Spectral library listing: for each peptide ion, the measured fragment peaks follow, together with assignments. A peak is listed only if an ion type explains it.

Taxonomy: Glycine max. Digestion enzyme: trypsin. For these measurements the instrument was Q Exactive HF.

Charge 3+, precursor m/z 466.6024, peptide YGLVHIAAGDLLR
#1 (110.072,39.2) imm H
#2 (129.066,2.1) AG internal
#3 (136.076,100.0) imm Y
#4 (143.118,3.4) GL-CO internal
#5 (171.113,2.3) GL internal
#6 (175.119,9.6) y(1)
#7 (193.097,2.2) a(2)
#8 (209.139,2.3) VH-CO internal
#9 (221.092,2.6) b(2)
#10 (223.155,9.1) HI-CO internal
#11 (237.134,5.8) VH internal
#12 (251.150,9.3) HI internal
#13 (288.203,3.0) y(2)
#14 (350.219,4.3) LVH internal
#15 (401.288,7.2) y(3)
#16 (407.241,7.2) GLVH internal
#17 (483.281,5.7) y(9)++
#18 (570.304,3.6) b(5)
#19 (573.335,5.6) y(5)
#20 (644.378,6.9) y(6)
#21 (715.409,25.8) y(7)
#22 (828.495,14.0) y(8)
#23 (965.548,4.5) y(9)
Probability correct: 0.99

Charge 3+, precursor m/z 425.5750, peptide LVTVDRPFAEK
#1 (102.055,14.5) imm E
#2 (120.081,3.8) imm F
#3 (129.102,43.0) y(1)-H2O
#4 (130.086,45.4) y(1)-NH3
#5 (147.113,50.1) y(1)
#6 (173.128,61.7) VT-CO internal
#7 (183.113,3.2) VT-H2O internal
#8 (185.165,100.0) a(2)
#9 (201.123,14.2) VT internal
#10 (213.160,16.5) b(2)
#11 (245.128,2.9) PF internal
#12 (258.145,16.5) y(2)-H2O
#13 (272.135,1.6) DR internal
#14 (276.156,7.6) y(2)
#15 (347.193,5.7) y(3)
#16 (374.211,3.5) y(6)++
#17 (431.725,3.5) y(7)++
#18 (472.253,8.3) y(8)-H2O++
#19 (481.262,6.2) y(8)++
#20 (531.783,25.4) y(9)++
#21 (572.311,1.5) y(10)-H2O++
#22 (573.306,3.3) y(5)-H2O
#23 (581.315,5.3) y(10)++
#24 (591.313,6.2) y(5)
#25 (747.410,5.9) y(6)
#26 (845.417,6.1) y(7)-NH3
#27 (862.442,18.1) y(7)
#28 (961.511,8.2) y(8)
Probability correct: 0.99

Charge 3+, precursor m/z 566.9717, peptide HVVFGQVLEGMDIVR
#1 (120.081,13.0) imm F
#2 (158.092,5.3) y(1)-NH3
#3 (175.119,37.6) y(1)
#4 (185.165,7.5) VL-CO internal
#5 (186.087,6.0) GQ internal
#6 (201.123,9.8) DI-CO internal
#7 (209.140,24.2) a(2)
#8 (213.160,4.9) VL internal
#9 (215.139,12.7) LE-CO internal
#10 (229.118,7.4) DI internal
#11 (237.134,37.3) b(2)
#12 (243.134,10.5) LE internal
#13 (257.160,9.2) y(2)-NH3
#14 (274.187,14.4) y(2)
#15 (300.154,4.3) LEG internal
#16 (304.096,8.7) GMD internal
#17 (318.192,20.9) b(3)-H2O
#18 (333.155,3.6) FGQ internal
#19 (334.678,4.8) b(6)++
#20 (336.203,29.4) b(3)
#21 (342.201,4.2) VLE internal
#22 (387.271,37.6) y(3)
#23 (432.222,5.5) VFGQ internal
#24 (433.138,5.6) EGMD internal
#25 (455.279,4.3) a(4)
#26 (483.271,18.0) b(4)
#27 (502.298,23.5) y(4)
#28 (540.294,18.7) b(5)
#29 (633.339,10.7) y(5)
#30 (640.357,10.2) a(6)
#31 (651.330,3.7) b(6)-NH3
#32 (668.351,100.0) b(6)
#33 (690.360,90.4) y(6)
#34 (739.424,12.1) a(7)
#35 (750.392,3.3) b(7)-NH3
#36 (767.419,46.6) b(7)
#37 (801.390,18.4) y(7)-H2O
#38 (819.402,80.7) y(7)
#39 (932.486,41.5) y(8)
#40 (1031.559,6.4) y(9)
Probability correct: 0.99

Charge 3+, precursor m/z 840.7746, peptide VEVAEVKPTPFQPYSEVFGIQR
#1 (175.119,8.0) y(1)
#2 (201.087,7.4) AE internal
#3 (201.123,40.3) a(2)
#4 (217.134,6.1) PF-CO internal
#5 (228.170,5.4) VK internal
#6 (229.118,67.1) b(2)
#7 (233.128,18.0) PY-CO internal
#8 (245.129,5.2) PF internal
#9 (261.123,8.6) PY internal
#10 (286.152,4.4) y(2)-NH3
#11 (300.155,20.7) EVA internal
#12 (303.177,4.2) y(2)
#13 (327.203,3.6) KPT internal
#14 (328.186,16.0) b(3)
#15 (348.155,5.3) PYS internal
#16 (371.228,3.7) a(4)
#17 (373.186,16.7) PFQ internal
#18 (399.224,10.8) b(4)
#19 (429.194,6.8) EVAE internal
#20 (473.283,16.4) y(4)
#21 (477.197,6.3) PYSE internal
#22 (500.273,3.2) a(5)
#23 (510.254,3.4) b(5)-H2O
#24 (528.266,11.1) b(5)
#25 (571.285,6.5) PTPFQ internal
#26 (576.266,3.4) PYSEV internal
#27 (598.308,6.6) y(10)++
#28 (599.330,3.0) b(11)++
#29 (620.351,25.9) y(5)
#30 (627.338,7.3) b(6)
#31 (653.327,4.9) y(11)-H2O++
#32 (719.419,17.3) y(6)
#33 (848.459,13.3) y(7)
#34 (935.494,42.2) y(8)
#35 (947.492,4.2) y(16)++
#36 (953.524,5.4) b(9)
#37 (1098.563,22.2) y(9)
#38 (1195.610,100.0) y(10)
#39 (1306.641,4.1) y(11)-NH3
#40 (1323.667,3.2) y(11)
#41 (1325.708,8.0) b(12)
#42 (1567.783,6.6) y(13)
#43 (1568.791,7.2) b(14)-NH3
#44 (1765.890,15.6) y(15)
Probability correct: 0.99